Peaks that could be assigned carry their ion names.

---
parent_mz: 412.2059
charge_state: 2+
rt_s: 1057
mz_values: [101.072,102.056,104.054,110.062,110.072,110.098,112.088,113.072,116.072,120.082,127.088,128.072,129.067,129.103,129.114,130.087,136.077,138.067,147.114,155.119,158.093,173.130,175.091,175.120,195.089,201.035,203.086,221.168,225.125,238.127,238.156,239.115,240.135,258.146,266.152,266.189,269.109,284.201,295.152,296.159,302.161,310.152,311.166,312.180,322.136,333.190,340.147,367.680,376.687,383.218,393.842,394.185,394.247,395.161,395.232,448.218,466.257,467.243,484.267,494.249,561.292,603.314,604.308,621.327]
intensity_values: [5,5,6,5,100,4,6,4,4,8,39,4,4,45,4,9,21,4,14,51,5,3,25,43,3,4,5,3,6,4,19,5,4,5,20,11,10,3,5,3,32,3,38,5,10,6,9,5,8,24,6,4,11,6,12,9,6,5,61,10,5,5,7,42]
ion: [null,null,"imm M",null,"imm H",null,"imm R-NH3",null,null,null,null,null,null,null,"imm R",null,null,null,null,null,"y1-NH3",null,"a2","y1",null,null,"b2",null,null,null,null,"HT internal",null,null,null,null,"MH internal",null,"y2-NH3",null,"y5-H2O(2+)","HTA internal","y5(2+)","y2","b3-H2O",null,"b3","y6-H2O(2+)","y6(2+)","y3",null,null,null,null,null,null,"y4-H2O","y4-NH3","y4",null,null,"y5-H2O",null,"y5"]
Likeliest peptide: AMHTAHR
Match probability: 0.99
Calculated monoisotopic mass: 822.3919 Da | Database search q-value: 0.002 | From protein: acetyl-CoA C-acyltransferase (A0A8R2R375) | Protein's organism: Bombyx mori | Order not fixed by the main ion series: none

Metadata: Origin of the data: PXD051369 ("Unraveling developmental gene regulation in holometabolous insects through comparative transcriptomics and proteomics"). The sample comes from Bombyx mori. The sample: material: whole animal; time: egg, freshly laid (white); stage: egg. Enzyme used for proteolysis: trypsin. The mass spectrometer used was Orbitrap Exploris 480, with HCD as the fragmentation method.